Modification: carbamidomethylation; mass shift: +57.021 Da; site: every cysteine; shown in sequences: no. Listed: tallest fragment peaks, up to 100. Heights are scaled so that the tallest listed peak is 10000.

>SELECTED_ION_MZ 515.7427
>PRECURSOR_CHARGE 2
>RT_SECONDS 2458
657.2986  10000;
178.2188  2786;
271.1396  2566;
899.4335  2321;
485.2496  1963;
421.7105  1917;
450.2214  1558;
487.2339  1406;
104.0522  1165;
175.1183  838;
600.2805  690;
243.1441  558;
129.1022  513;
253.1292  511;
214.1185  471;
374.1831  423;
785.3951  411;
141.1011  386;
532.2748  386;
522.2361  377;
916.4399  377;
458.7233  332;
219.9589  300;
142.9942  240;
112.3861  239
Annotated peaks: 175.1183 [y1 +R]; 485.2496 [y3 +YF]; 600.2805 [y4 +D]; 657.2986 [y5 +G]; 899.4335 [y6 +K[GG]]; 450.2214 [y6^2]; 374.1831 [b2 +MK[GG]]; 104.0522 [immonium M]
ID: MK[GG]GDYFR
Certainty: 99%
Modifications: a diglycine remnant of ubiquitin on K2 | Elemental formula: C45H67N13O13S | Calculated mass: 1029.4702 Da | Precursor mass error: +0.6 ppm | Explained intensity: 58% | Bonds covered: 5 of 6 | Neutral mass: 1029.471 Da | Order taken from the database: Y5-F6

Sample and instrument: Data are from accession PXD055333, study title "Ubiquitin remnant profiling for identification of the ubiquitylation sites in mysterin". The sample is from Homo sapiens. Conditions of this sample: strain: HEK293T; material: cells; extract: K-ε-GG ubiquitin remnant peptide enrichment. Proteins were cut into peptides with trypsin. The peptide ions were fragmented by HCD; the mass spectrometer was Orbitrap Fusion Lumos.